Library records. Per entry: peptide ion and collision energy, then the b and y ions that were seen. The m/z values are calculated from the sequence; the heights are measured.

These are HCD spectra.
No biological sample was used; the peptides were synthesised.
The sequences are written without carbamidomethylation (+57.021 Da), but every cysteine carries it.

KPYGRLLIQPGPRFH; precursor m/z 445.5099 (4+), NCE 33
156.08 37 y1
226.15 3 b2
278.65 6 y4(2+)
301.67 1 b5(2+)
303.15 5 y2
307.16 3 y5(2+)
355.69 58 y6(2+)
358.22 2 b6(2+)
414.76 14 b7(2+)
445.27 2 y11(3+)
459.25 3 y3
464.27 2 y12(3+)
471.30 30 b8(2+)
476.26 4 y8(2+)
492.96 2 b13(3+)
518.63 3 y13(3+)
535.33 10 b9(2+)
550.98 16 y14(3+)
556.30 31 y4
613.32 22 y5
695.91 14 y12(2+)
710.37 100 y6
777.44 25 y13(2+)
828.51 2 b7
838.43 5 y7
951.52 1 y8

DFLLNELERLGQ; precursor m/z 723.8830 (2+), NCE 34
147.08 15 y1
204.10 15 y2
263.10 100 b2
317.18 4 y3
376.19 53 b3
473.28 23 y4
489.27 4 b4
602.33 26 y5
715.41 34 y6
732.36 4 b6
844.45 25 y7
845.44 6 b7
958.50 81 y8
1071.58 42 y9
1130.58 8 b9
1184.66 7 y10
1243.67 4 b10
1300.69 4 b11

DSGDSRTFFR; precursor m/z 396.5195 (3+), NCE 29
175.12 12 y1
203.07 6 b2
322.19 7 y2
363.71 2 y5(2+)
407.22 100 y6(2+)
464.74 20 y7(2+)
469.26 5 y3
493.25 50 y8(2+)
536.76 18 y9(2+)
570.30 10 y4

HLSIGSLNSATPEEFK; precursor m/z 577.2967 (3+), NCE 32
147.11 7 y1
251.15 37 b2
294.18 21 y2
298.16 2 b6(2+)
325.16 22 y5(2+)
338.18 9 b3
354.71 3 b7(2+)
375.69 6 y6(2+)
411.73 2 b8(2+)
423.22 11 y3
451.27 9 b4
455.24 13 b9(2+)
508.29 18 b5
541.29 2 b11(2+)
552.27 8 y4
595.32 62 b6
649.32 100 y5
708.40 28 b7
750.37 56 y6
821.40 24 y7
822.45 19 b8
908.44 26 y8
980.52 2 b10
1022.48 15 y9
1081.56 1 b11